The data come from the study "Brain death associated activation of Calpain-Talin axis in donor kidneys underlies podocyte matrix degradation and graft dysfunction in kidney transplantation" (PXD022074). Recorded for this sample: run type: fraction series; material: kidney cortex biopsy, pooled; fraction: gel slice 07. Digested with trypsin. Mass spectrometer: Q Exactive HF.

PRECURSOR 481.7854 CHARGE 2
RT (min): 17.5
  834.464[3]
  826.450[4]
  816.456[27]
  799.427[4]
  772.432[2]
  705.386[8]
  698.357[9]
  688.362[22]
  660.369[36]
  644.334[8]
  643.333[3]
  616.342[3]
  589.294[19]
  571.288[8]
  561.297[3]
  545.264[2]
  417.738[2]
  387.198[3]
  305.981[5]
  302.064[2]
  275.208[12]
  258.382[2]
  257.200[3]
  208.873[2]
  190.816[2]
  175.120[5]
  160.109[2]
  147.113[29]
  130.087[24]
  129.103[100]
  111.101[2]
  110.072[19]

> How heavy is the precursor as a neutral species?
Neutral mass: 961.556 Da; formula: (m/z − 1.00728) × 2.

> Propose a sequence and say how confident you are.
  RTETTVKK	very likely

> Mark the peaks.
y1-H2O 129.103, y1-NH3 130.087, y1 147.113, y2-H2O 257.200, y2 275.208, b3 387.198, a5 561.297, b5-H2O 571.288, b5 589.294, a6 660.369, b6 688.362, b7-NH3 799.427, b7 816.456

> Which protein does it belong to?
Catenin delta-1 (CTNND1, O60716), residues 136 to 143.

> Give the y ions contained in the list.
y1 and y2.

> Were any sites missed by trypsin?
2, C-terminal to R1 and K7.

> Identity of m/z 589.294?
That peak, m/z 589.294, is b5: the first 5 residues (RTETT), charge 1+.